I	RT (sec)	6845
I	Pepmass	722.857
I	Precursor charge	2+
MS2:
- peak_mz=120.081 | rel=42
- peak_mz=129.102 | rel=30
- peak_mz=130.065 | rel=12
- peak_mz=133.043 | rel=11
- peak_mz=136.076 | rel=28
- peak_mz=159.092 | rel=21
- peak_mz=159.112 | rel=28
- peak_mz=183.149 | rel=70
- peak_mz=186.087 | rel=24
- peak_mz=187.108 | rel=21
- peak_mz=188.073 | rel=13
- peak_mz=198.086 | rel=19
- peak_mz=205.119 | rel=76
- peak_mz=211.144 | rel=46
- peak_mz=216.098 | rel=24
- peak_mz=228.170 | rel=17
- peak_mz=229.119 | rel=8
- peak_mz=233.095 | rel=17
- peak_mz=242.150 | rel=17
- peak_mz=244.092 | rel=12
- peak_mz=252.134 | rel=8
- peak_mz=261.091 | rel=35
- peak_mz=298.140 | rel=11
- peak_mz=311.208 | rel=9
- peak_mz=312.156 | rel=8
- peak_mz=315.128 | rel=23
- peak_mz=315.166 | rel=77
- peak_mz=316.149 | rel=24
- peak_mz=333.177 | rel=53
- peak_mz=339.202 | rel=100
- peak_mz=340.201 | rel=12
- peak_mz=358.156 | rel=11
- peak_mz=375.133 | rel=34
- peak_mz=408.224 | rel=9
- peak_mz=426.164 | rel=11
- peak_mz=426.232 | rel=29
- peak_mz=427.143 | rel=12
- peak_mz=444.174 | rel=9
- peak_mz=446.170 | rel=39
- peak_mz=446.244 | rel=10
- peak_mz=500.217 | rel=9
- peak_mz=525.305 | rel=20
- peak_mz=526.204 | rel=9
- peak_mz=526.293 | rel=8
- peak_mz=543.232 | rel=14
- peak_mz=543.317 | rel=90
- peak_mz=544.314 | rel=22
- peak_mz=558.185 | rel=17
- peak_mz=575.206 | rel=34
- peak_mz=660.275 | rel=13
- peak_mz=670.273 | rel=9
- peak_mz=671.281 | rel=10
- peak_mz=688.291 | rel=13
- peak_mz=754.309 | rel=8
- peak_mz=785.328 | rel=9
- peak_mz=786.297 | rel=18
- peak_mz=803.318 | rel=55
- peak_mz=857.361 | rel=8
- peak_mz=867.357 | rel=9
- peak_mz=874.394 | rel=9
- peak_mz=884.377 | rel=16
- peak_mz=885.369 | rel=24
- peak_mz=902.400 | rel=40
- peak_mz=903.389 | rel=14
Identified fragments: 183.149 -> int PI-28; 186.087 -> int NA; 187.108 -> y2-18; 198.086 -> int QS-18; 205.119 -> y2; 211.144 -> int PI; 216.098 -> int QS; 229.119 -> int LD; 233.095 -> a2; 242.150 -> int IQ; 244.092 -> int EN; 261.091 -> b2; 312.156 -> int DVP; 315.128 -> int ENA; 315.166 -> y3-18; 316.149 -> y3-17; 333.177 -> y3; 339.202 -> int PIQ; 375.133 -> b3; 426.232 -> int PIQS; 444.174 -> int ENAE; 446.170 -> b4; 525.305 -> y5-18; 526.293 -> y5-17; 543.317 -> y5; 558.185 -> b5-17; 575.206 -> b5; 670.273 -> b6-18; 671.281 -> b6-17; 688.291 -> b6; 785.328 -> b7-18; 786.297 -> b7-17; 803.318 -> b7; 874.394 -> a8; 884.377 -> b8-18; 885.369 -> b8-17; 902.400 -> b8
Top hit: MENAELDVPIQSV - very strong
Chemical formula: C61H101N15O23S
Share of listed intensity explained: 74%
Bond coverage: 9 of 12
Source protein: Thrombospondin-1 (THBS1, P07996)
Position in protein: 174-186
Species: Homo sapiens
Precursor neutral mass: 1443.699 Da
Order taken from the database: M1-E2, P9-I10, S12-V13

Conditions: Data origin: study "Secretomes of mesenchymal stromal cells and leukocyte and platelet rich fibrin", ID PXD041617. Derived from Homo sapiens. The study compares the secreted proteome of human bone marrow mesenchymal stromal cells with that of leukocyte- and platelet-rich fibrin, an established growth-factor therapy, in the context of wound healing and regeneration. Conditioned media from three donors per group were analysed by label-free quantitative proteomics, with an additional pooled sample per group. Conditions of this sample: material: L-PRF conditioned medium; extract: conditioned medium, 3 kDa ultrafiltration. The protein sample was treated with trypsin for digestion. Fragmentation: HCD; instrument: LTQ Orbitrap Elite.